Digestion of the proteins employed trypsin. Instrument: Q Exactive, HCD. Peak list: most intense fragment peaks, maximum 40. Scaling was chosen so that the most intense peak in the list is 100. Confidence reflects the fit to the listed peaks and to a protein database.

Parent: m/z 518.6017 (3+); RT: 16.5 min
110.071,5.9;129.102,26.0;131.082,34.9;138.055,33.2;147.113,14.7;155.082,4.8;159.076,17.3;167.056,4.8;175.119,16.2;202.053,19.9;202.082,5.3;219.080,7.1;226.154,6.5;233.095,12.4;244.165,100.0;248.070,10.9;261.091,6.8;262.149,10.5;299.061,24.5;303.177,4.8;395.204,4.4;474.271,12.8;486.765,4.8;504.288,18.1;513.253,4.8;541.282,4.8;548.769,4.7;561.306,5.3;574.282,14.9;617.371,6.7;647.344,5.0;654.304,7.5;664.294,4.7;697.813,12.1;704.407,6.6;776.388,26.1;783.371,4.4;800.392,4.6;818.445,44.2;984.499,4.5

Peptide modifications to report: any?
Yep: a diglycine remnant of ubiquitin on K8.

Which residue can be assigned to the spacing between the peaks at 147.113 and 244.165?
The gap is 97.052, which matches proline (P), residue mass 97.053.

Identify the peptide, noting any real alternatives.
  KEHSTAEK[+114.0429]AVDPK, 0.99

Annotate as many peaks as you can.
{"y1": 147.113, "y2": 244.165, "b3": 395.204, "b8++": 513.253, "b9++": 548.769, "y1-H2O": 129.102, "y2-H2O": 226.154, "Imm-H": 110.071}